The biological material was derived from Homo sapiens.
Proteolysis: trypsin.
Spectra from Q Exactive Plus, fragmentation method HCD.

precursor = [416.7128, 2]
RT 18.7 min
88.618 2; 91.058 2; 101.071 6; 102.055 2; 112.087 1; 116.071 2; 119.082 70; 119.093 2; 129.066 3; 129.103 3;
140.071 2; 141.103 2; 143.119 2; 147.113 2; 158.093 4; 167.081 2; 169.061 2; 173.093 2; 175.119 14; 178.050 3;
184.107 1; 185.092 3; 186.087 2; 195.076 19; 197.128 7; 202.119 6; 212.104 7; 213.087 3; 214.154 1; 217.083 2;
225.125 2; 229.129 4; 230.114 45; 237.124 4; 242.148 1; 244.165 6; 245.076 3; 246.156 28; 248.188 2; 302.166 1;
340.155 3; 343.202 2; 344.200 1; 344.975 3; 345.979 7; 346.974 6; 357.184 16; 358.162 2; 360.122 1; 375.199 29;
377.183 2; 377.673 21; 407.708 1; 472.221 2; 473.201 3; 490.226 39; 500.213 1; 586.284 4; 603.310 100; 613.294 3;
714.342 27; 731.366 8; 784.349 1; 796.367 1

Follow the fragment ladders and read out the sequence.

Precursor m/z 416.7128 at 2+ works out to 831.411 Da neutral mass.

From the C-terminus, the y series, with water plus one proton (19.018) as its origin:
y1 175.119: +156.101 = R
y2 246.156: +71.037 = A
y3 375.199: +129.043 = E
y4 490.226: +115.027 = D
y5 603.310: +113.084 = L/I
y6 731.366: +128.056 = Q
Gap from the last y ion to MH+: 101.05 = T

The peptide matched here is TQLDEAR; its mass is calculated as 831.409 Da. The steps do not tell L from I, so the letters chosen there are not shown by the ladders.

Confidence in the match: secure, 99%
Peak assignments: immonium Q = 101.071, immonium E = 102.055, immonium R-NH3 = 112.087, y1-NH3 = 158.093, y1 = 175.119, a2 = 202.119, b2-H2O = 212.104, b2-NH3 = 213.087, internal QL-CO = 214.154, internal DE-CO = 217.083, y2-NH3 = 229.129, b2 = 230.114, internal QL = 242.148, internal DE = 245.076, y2 = 246.156, y3-H2O = 357.184, internal LDE = 358.162, y3 = 375.199, precursor-H2O²⁺ = 407.708, y4-NH3 = 473.201, y4 = 490.226, y5-NH3 = 586.284, y5 = 603.310, y6-NH3 = 714.342, y6 = 731.366